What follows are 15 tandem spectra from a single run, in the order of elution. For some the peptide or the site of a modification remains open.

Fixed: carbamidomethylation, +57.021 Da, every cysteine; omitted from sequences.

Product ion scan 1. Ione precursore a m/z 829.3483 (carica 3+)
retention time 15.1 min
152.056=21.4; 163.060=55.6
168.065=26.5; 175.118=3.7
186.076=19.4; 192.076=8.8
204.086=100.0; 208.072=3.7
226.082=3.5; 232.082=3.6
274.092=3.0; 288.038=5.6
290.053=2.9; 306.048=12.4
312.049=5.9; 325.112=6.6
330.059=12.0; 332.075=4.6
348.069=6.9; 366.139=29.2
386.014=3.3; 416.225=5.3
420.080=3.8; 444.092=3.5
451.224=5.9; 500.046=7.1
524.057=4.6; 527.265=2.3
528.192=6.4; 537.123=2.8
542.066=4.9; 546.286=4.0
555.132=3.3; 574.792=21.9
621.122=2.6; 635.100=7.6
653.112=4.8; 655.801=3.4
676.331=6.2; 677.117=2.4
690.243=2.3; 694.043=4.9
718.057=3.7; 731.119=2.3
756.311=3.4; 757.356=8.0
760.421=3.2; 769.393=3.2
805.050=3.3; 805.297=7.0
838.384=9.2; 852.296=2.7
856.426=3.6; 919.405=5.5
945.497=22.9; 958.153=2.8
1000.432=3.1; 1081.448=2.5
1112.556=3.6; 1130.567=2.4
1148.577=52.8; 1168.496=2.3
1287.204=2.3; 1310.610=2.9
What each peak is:
m/z 546.286: y5
m/z 760.421: y7 +TL
m/z 416.225: y8(2+) +A
m/z 168.065: ox HexNAc-2H2O
m/z 186.076: ox HexNAc-H2O
m/z 204.086: ox HexNAc
m/z 366.139: ox HexHexNAc
m/z 451.224: Y2(3+)
m/z 528.192: ox Hex2HexNAc
m/z 574.792: Y1(2+)
m/z 676.331: Y2(2+)
m/z 757.356: Y3(2+)
m/z 838.384: Y4(2+)
m/z 919.405: Y5(2+)
m/z 945.497: Y0
m/z 1148.577: Y1
Sequence: N(HexNAc2Hex7)ATLAEQAK (prob. 90%)

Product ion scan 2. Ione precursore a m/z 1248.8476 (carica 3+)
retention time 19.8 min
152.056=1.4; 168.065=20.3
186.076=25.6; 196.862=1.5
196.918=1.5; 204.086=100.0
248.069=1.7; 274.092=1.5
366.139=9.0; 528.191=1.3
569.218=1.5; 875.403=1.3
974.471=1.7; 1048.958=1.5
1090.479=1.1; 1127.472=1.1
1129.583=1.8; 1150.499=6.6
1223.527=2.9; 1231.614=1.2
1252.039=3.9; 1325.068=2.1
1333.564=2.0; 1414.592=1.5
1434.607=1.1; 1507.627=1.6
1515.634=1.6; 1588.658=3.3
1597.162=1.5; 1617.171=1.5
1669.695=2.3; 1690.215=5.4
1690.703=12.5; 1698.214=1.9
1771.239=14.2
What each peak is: nothing assigned
Sequence: none found

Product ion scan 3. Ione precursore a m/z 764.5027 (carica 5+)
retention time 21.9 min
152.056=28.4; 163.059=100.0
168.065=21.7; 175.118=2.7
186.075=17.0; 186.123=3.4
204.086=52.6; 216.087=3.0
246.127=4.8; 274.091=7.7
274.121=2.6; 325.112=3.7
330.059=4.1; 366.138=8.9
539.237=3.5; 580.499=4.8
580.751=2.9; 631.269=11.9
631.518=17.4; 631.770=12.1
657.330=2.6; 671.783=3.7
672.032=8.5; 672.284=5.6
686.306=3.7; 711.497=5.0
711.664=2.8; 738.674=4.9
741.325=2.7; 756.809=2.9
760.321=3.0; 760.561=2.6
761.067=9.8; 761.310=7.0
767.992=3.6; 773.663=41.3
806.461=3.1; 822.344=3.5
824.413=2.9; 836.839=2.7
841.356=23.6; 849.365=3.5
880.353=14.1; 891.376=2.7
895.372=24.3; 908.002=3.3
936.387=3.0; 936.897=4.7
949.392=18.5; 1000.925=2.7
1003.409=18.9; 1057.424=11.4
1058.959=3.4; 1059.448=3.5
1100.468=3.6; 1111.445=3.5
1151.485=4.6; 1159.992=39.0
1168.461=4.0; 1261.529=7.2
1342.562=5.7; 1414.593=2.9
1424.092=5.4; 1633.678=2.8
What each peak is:
m/z 175.118: y1 +R
m/z 274.121: b2 +CL
m/z 539.237: b4 +QH
m/z 686.306: b5 +F
m/z 849.365: b6 +Y
m/z 1100.468: b9-NH3
m/z 246.127: a2
m/z 168.065: ox HexNAc-2H2O
m/z 186.075: ox HexNAc-H2O
m/z 204.086: ox HexNAc
m/z 366.138: ox HexHexNAc
m/z 580.499: Y1(4+)
m/z 631.269: Y2(4+)
m/z 671.783: Y3(4+)
m/z 773.663: Y1(3+)
m/z 841.356: Y2(3+)
m/z 895.372: Y3(3+)
m/z 949.392: Y4(3+)
m/z 1003.409: Y5(3+)
m/z 1159.992: Y1(2+)
m/z 1261.529: Y2(2+)
m/z 1342.562: Y3(2+)
m/z 580.751: Y1(4+) 13C
m/z 631.518: Y2(4+) 13C
m/z 631.770: Y2(4+) 13C2
m/z 672.032: Y3(4+) 13C
m/z 672.284: Y3(4+) 13C2
Sequence: CLQHFYGPNHEHCFNR with an N-glycan of about 1703 Da, composition not settled (prob. 90%)

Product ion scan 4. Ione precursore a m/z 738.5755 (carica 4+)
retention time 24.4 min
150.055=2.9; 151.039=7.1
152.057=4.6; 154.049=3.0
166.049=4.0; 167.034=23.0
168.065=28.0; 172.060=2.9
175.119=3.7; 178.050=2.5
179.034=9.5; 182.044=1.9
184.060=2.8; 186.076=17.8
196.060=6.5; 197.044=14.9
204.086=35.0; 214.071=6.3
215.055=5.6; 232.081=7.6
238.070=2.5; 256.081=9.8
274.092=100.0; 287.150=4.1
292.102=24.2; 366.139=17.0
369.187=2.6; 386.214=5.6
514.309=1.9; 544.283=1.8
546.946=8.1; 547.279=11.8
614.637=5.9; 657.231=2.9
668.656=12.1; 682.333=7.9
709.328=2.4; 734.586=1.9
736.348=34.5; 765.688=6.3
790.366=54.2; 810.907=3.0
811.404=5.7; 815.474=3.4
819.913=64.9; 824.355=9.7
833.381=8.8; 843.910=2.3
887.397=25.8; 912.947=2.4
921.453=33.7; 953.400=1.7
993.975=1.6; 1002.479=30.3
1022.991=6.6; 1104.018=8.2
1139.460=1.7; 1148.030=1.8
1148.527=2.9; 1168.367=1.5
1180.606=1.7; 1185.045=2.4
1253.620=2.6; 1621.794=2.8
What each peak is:
m/z 175.119: y1 +R
m/z 386.214: y3 +PN
m/z 514.309: y4 +K
m/z 815.474: y7 +STL
m/z 709.328: b5
m/z 824.355: b6 +D
m/z 1253.620: b10
m/z 369.187: y3-NH3
m/z 287.150: b2-NH3
m/z 168.065: ox HexNAc-2H2O
m/z 186.076: ox HexNAc-H2O
m/z 204.086: ox HexNAc
m/z 274.092: ox NeuAc-H2O
m/z 292.102: ox NeuAc
m/z 366.139: ox HexHexNAc
m/z 546.946: Y0(3+)
m/z 614.637: Y1(3+)
m/z 657.231: ox HexHexNAcNeuAc
m/z 819.913: Y0(2+)
m/z 921.453: Y1(2+)
m/z 547.279: Y0(3+) 13C
Sequence: FREFEDSTLKPNR plus O-linked sugar of composition HexNAc2Hex2NeuAc2 (+1312.455 Da), site not determined (prob. 90%)

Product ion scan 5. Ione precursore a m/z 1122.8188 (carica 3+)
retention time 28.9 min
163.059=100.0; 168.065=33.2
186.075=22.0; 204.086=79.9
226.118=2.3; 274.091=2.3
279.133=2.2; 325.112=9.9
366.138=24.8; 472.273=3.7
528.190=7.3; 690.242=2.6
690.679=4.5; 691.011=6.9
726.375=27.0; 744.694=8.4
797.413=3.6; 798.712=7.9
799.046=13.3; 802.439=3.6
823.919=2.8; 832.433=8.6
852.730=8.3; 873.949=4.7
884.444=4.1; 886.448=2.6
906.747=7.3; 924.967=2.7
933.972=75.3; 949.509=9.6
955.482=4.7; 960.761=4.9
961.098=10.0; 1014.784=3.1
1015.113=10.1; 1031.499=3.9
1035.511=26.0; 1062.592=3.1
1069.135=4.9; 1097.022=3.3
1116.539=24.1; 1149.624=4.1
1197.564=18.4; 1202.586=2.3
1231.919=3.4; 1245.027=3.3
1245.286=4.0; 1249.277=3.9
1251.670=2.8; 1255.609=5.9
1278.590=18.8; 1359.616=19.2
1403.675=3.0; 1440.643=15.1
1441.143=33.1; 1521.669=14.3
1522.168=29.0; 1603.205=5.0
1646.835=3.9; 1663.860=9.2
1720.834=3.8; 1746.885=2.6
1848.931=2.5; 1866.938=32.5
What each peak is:
m/z 472.273: y4
m/z 802.439: y7 +SSR
m/z 949.509: y8 +F
m/z 1062.592: y9 +I
m/z 1149.624: y10 +S
m/z 168.065: ox HexNAc-2H2O
m/z 186.075: ox HexNAc-H2O
m/z 204.086: ox HexNAc
m/z 366.138: ox HexHexNAc
m/z 528.190: ox Hex2HexNAc
m/z 690.679: Y2(3+)
m/z 744.694: Y3(3+)
m/z 798.712: Y4(3+)
m/z 832.433: Y0(2+)
m/z 852.730: Y5(3+)
m/z 933.972: Y1(2+)
m/z 1035.511: Y2(2+)
m/z 1116.539: Y3(2+)
m/z 1197.564: Y4(2+)
m/z 1278.590: Y5(2+)
m/z 1663.860: Y0
m/z 1866.938: Y1
m/z 691.011: Y2(3+) 13C
m/z 799.046: Y4(3+) 13C
Sequence: GELN(HexNAc2Hex8)TSIFSSRPIDK (prob. 90%)

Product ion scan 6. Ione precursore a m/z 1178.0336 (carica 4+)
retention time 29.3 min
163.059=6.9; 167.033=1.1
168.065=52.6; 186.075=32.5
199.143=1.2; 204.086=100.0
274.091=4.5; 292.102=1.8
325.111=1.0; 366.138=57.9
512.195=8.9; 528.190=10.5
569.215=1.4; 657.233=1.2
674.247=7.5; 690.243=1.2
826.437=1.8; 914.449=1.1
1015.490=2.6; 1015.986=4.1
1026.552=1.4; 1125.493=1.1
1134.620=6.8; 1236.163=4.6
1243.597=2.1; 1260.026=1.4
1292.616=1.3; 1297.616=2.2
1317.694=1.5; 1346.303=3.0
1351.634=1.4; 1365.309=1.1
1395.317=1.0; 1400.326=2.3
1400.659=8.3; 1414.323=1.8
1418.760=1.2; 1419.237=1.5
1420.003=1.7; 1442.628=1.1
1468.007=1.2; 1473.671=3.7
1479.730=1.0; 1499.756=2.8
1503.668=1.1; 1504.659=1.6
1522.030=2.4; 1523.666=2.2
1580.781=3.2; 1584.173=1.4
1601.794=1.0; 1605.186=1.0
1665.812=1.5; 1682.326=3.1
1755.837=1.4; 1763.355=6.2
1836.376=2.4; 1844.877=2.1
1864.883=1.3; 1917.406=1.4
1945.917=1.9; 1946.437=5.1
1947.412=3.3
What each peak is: nothing assigned
Sequence: none found

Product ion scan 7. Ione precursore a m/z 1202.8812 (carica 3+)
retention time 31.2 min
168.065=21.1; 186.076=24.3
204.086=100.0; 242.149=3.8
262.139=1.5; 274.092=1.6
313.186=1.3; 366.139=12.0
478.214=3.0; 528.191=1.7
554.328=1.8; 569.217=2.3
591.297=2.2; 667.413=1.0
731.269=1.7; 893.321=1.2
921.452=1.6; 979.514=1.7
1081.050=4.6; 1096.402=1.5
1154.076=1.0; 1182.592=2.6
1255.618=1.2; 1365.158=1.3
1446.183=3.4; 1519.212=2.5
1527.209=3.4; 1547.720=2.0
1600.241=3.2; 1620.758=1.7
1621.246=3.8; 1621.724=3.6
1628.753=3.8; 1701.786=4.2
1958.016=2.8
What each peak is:
m/z 262.139: y2 +DK
m/z 478.214: y4 +SE
m/z 591.297: y5 +L
m/z 921.452: y9
m/z 242.149: b2 +LQ
m/z 554.328: b5 +LQA
m/z 667.413: b6 +L
m/z 168.065: ox HexNAc-2H2O
m/z 186.076: ox HexNAc-H2O
m/z 204.086: ox HexNAc
m/z 366.139: ox HexHexNAc
m/z 528.191: ox Hex2HexNAc
m/z 979.514: Y0(2+)
m/z 1081.050: Y1(2+)
m/z 1154.076: Y1+Fuc(2+)
m/z 1182.592: Y2(2+)
m/z 1255.618: Y2+Fuc(2+)
m/z 1958.016: Y0
m/z 313.186: int LQA
Sequence: LQLQALQQN(HexNAc5Hex3Fuc1)GSSVLSEDK as its M+1 isotope (prob. 90%)

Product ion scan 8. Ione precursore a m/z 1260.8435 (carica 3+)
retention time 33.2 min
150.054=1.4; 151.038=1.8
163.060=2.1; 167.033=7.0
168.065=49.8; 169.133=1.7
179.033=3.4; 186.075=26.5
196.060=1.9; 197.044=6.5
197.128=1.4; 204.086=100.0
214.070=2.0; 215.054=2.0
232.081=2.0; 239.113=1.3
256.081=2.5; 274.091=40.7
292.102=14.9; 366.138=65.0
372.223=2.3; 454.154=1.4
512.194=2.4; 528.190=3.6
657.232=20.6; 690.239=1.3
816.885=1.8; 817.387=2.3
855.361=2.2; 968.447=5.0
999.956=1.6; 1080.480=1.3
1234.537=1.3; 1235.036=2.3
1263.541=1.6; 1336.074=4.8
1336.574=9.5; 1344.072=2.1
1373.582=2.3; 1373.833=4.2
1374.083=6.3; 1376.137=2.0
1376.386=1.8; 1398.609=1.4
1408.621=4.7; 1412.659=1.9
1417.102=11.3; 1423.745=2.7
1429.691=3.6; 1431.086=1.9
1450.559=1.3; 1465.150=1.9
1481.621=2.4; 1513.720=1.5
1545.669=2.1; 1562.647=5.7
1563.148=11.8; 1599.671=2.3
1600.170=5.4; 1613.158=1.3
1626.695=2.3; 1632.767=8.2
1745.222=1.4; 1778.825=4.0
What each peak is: nothing assigned
Sequence: no confident match

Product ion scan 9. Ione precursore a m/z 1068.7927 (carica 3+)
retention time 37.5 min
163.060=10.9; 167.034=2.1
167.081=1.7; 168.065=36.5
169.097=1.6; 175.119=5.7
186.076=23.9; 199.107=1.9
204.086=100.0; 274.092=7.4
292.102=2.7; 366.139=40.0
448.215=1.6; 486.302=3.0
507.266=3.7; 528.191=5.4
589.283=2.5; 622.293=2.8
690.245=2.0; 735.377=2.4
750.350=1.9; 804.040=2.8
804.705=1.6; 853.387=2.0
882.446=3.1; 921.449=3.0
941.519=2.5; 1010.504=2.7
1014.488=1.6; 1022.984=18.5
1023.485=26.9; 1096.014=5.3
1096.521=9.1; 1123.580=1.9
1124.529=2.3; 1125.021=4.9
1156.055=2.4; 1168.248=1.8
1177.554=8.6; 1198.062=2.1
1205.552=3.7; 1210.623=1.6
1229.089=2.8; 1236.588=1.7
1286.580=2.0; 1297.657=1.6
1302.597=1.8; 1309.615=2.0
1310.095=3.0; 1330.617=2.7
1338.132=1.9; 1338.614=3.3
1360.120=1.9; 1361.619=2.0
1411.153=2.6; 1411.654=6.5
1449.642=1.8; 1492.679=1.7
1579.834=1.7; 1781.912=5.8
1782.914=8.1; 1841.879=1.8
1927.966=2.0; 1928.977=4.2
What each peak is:
m/z 175.119: y1 +R
m/z 507.266: y4 +NAF
m/z 622.293: y5 +D
m/z 735.377: y6 +L
m/z 882.446: y7 +F
m/z 1010.504: y8 +Q
m/z 1123.580: y9 +I
m/z 1210.623: y10 +S
m/z 1297.657: y11 +S
m/z 199.107: b2 +TP
m/z 168.065: ox HexNAc-2H2O
m/z 186.076: ox HexNAc-H2O
m/z 204.086: ox HexNAc
m/z 366.139: ox HexHexNAc
m/z 528.191: ox Hex2HexNAc
m/z 804.040: Y3(3+)
m/z 921.449: Y0(2+)
m/z 1022.984: Y1(2+)
m/z 1096.014: Y1+Fuc(2+)
m/z 1124.529: Y2(2+)
m/z 1205.552: Y3(2+)
m/z 1286.580: Y4(2+)
m/z 1841.879: Y0
m/z 1023.485: Y1(2+) 13C
m/z 1096.521: Y1+Fuc(2+) 13C
m/z 1125.021: Y2(2+) 13C
Sequence: TPMTNSSIQFLDNAFR with an N-glycan of about 1362 Da, composition not settled (prob. 90%)

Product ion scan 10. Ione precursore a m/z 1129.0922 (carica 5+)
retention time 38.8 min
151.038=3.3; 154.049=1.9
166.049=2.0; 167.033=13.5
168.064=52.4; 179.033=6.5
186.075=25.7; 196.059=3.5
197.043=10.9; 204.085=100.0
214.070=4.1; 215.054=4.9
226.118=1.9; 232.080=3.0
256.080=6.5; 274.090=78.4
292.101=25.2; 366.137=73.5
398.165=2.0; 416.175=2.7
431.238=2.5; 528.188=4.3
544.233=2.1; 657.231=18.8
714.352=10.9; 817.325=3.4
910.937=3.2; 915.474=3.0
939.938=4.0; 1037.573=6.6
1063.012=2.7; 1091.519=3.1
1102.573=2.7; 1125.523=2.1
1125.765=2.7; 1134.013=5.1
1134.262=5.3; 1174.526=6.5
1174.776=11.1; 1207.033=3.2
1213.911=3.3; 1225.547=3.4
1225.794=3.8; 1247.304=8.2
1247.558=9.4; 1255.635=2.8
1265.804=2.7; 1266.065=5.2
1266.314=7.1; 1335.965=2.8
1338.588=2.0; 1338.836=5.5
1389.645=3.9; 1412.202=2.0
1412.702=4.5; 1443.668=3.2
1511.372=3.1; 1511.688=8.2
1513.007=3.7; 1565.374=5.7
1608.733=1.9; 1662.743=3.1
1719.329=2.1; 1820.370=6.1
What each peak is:
m/z 431.238: y3 +FHK
m/z 714.352: y6 +PAD
m/z 1037.573: y9 +PLL
m/z 1255.635: y11 +SM
m/z 416.175: b5
m/z 544.233: b6 +Q
m/z 817.325: b9 +SAD
m/z 398.165: b5-H2O
m/z 168.064: ox HexNAc-2H2O
m/z 186.075: ox HexNAc-H2O
m/z 204.085: ox HexNAc
m/z 274.090: ox NeuAc-H2O
m/z 292.101: ox NeuAc
m/z 366.137: ox HexHexNAc
m/z 528.188: ox Hex2HexNAc
m/z 657.231: ox HexHexNAcNeuAc
m/z 1213.911: Y1(3+)
m/z 1389.645: Y4(3+)
m/z 1820.370: Y1(2+)
m/z 226.118: int PQ
Sequence: GGETAQSADPQWEQLNNKN(HexNAc4Hex5NeuAc2)LSMPLLPADFHK (prob. 90%)

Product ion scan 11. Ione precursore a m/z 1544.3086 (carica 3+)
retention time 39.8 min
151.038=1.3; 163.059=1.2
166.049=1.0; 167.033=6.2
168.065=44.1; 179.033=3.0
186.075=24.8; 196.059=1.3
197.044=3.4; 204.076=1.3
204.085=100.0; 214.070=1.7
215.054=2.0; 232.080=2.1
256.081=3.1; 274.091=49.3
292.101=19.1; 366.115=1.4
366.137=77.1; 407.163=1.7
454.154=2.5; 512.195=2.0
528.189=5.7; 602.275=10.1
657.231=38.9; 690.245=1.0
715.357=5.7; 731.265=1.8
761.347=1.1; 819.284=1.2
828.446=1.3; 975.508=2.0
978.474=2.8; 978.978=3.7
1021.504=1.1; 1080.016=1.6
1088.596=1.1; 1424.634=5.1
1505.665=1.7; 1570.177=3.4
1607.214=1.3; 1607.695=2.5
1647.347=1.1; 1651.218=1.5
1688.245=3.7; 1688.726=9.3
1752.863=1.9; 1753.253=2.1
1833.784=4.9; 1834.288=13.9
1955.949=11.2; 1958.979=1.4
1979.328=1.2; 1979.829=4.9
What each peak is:
m/z 602.275: y5
m/z 715.357: y6 +L
m/z 828.446: y7 +I
m/z 975.508: y8 +F
m/z 1088.596: y9 +L
m/z 761.347: b8-NH3
m/z 168.065: ox HexNAc-2H2O
m/z 186.075: ox HexNAc-H2O
m/z 204.085: ox HexNAc
m/z 274.091: ox NeuAc-H2O
m/z 292.101: ox NeuAc
m/z 366.137: ox HexHexNAc
m/z 512.195: ox HexHexNAcFuc
m/z 528.189: ox Hex2HexNAc
m/z 657.231: ox HexHexNAcNeuAc
m/z 978.474: Y1(2+)
m/z 1080.016: Y2(2+)
m/z 1752.863: Y0
m/z 1955.949: Y1
m/z 978.978: Y1(2+) 13C
Sequence: YTGN(HexNAc5Hex7Fuc1NeuAc2)ASALFILPDQDK (prob. 90%)

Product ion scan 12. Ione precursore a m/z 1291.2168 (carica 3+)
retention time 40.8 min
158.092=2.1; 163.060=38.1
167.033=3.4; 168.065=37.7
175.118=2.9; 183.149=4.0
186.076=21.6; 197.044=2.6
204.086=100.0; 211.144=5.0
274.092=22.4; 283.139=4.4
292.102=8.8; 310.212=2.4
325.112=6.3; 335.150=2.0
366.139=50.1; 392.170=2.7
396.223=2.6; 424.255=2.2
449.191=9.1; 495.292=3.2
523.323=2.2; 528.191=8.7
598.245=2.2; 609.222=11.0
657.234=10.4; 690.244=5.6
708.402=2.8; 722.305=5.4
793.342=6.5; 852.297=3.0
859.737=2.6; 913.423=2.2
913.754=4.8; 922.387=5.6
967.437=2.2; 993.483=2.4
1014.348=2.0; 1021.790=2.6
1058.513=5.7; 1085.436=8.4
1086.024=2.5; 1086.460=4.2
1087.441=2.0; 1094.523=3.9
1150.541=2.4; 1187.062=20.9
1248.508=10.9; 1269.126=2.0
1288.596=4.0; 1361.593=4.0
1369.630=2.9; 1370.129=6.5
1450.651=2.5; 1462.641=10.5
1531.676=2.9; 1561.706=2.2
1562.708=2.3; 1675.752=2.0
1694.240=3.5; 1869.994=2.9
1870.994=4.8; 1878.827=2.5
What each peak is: nothing assigned
Sequence: not identified

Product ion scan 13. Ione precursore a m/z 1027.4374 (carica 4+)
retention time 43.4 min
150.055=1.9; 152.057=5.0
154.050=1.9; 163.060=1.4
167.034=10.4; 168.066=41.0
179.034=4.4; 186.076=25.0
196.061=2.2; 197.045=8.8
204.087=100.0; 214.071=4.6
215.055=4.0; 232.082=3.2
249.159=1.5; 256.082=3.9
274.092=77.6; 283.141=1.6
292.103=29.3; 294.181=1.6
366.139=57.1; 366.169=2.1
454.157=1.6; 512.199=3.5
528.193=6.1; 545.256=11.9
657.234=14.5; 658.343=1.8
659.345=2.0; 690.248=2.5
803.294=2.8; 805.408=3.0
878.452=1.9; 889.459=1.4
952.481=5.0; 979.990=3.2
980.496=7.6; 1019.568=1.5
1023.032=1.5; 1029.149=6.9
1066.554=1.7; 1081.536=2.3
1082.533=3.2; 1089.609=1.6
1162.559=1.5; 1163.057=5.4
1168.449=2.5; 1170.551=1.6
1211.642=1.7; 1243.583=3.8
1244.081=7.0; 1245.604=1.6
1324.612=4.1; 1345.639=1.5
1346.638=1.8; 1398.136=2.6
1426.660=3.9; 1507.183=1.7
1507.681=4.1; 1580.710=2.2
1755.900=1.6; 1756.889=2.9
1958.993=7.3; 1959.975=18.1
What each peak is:
m/z 545.256: y5
m/z 658.343: y6 +L
m/z 805.408: y7 +F
m/z 952.481: y8 +F
m/z 1211.642: b11
m/z 1081.536: b10-NH3
m/z 249.159: a2
m/z 168.066: ox HexNAc-2H2O
m/z 186.076: ox HexNAc-H2O
m/z 204.087: ox HexNAc
m/z 274.092: ox NeuAc-H2O
m/z 292.103: ox NeuAc
m/z 366.139: ox HexHexNAc
m/z 512.199: ox HexHexNAcFuc
m/z 528.193: ox Hex2HexNAc
m/z 657.234: ox HexHexNAcNeuAc
m/z 878.452: Y0(2+)
m/z 979.990: Y1(2+)
m/z 1162.559: Y3(2+)
m/z 1243.583: Y4(2+)
m/z 1324.612: Y5(2+)
m/z 1755.900: Y0
m/z 1958.993: Y1
m/z 1244.081: Y4(2+) 13C
m/z 1756.889: Y0 13C
Sequence: YLGN(HexNAc4Hex5Fuc1NeuAc2)ATAIFFLPDEGK (prob. 90%)

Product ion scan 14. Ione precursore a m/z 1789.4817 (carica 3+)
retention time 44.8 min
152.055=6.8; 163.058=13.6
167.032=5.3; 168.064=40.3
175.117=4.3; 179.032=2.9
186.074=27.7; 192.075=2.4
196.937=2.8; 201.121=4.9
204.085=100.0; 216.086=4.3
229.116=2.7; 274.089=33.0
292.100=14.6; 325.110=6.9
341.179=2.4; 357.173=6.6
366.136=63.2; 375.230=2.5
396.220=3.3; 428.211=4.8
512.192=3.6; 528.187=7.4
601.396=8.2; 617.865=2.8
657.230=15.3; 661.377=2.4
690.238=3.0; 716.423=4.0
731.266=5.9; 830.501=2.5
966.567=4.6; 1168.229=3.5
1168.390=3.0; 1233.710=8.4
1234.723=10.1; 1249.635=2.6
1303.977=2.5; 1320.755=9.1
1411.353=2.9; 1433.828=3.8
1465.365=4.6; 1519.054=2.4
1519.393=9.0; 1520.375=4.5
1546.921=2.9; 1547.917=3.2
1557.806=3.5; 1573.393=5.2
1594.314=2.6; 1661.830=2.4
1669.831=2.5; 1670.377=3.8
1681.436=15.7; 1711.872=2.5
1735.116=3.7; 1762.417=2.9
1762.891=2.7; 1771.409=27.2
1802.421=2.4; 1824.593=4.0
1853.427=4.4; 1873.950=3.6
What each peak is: nothing assigned
Sequence: unassigned

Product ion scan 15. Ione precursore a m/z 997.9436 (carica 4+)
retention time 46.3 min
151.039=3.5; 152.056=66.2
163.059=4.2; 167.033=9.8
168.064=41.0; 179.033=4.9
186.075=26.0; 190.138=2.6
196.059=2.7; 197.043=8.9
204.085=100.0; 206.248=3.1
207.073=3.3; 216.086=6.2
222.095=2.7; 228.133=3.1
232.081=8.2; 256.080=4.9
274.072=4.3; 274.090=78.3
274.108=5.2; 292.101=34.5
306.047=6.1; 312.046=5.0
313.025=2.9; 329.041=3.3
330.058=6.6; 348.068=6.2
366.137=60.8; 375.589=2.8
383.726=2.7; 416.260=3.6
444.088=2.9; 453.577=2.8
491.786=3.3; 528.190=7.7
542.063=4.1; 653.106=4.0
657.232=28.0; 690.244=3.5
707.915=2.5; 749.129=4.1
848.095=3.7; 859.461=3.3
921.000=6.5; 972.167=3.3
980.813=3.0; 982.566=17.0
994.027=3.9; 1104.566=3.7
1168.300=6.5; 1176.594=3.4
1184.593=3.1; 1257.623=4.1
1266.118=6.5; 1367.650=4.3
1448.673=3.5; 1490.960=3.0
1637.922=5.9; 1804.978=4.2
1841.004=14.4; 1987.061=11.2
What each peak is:
m/z 416.260: y3 +QLR
m/z 982.566: y8
m/z 491.786: y8(2+)
m/z 228.133: b2 +NL
m/z 168.064: ox HexNAc-2H2O
m/z 186.075: ox HexNAc-H2O
m/z 204.085: ox HexNAc
m/z 274.090: ox NeuAc-H2O
m/z 292.101: ox NeuAc
m/z 366.137: ox HexHexNAc
m/z 528.190: ox Hex2HexNAc
m/z 657.232: ox HexHexNAcNeuAc
m/z 921.000: Y1(2+)
m/z 994.027: Y1+Fuc(2+)
m/z 1184.593: Y4(2+)
m/z 1637.922: Y0
m/z 1841.004: Y1
m/z 1987.061: Y1+Fuc
Sequence: N(HexNAc4Hex5Fuc1NeuAc2)LTEVVPQLLDQLR (prob. 90%)

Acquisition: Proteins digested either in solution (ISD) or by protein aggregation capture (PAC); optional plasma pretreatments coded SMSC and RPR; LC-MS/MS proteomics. The protein sample was treated with trypsin for digestion. Precursors were fragmented using HCD.